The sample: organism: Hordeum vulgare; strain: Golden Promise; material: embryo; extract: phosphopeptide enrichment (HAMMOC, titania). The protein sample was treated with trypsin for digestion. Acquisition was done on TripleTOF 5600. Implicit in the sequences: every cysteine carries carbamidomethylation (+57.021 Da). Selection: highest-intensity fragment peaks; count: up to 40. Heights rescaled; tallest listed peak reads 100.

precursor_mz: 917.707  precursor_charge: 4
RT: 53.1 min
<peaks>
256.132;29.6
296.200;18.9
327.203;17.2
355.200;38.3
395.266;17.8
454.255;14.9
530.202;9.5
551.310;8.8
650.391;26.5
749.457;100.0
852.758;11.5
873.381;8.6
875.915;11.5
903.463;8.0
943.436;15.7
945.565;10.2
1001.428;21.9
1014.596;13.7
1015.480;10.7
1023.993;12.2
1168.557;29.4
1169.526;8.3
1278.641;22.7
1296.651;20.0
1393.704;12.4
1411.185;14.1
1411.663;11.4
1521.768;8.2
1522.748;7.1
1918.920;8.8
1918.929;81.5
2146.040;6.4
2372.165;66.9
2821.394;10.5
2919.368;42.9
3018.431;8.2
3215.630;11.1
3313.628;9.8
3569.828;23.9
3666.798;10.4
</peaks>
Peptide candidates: {"SPAVPVVVPVS(ph)PSPEVQPAGGDGAPKPQPEEQQQGK": 0.70, "SPAVPVVVPVSPS(ph)PEVQPAGGDGAPKPQPEEQQQGK": 0.25}
Localization is not certain.
Fragment ions, assuming the first: 749.457 = b_8+, 1918.929 = y_19+, 2372.165 = b_25+, 2919.368 = y_28+, 355.200 = b_4+, 256.132 = b_3+, 1168.557 = y_10+, 650.391 = b_7+, 1278.641 = y_25++, 1296.651 = b_13+, 296.200 = internal-VPV, 395.266 = internal-VPVV, 327.203 = a_4+, 943.436 = y_8+, 1411.185 = y_28-H3PO4++, 1014.596 = b_11-H3PO4+, 1393.704 = b_14+, 1023.993 = y_20++, 852.758 = y_25+++, 875.915 = y_17++, 1411.663 = y_27++, 3215.630 = y_32-H3PO4+, 1015.480 = y_20-NH3++, 2821.394 = y_28-H3PO4+, 945.565 = b_10+, 3313.628 = y_32+, 551.310 = b_6+, 1521.768 = y_14+, 3018.431 = y_29+, 1522.748 = b_15+, 2146.040 = y_21+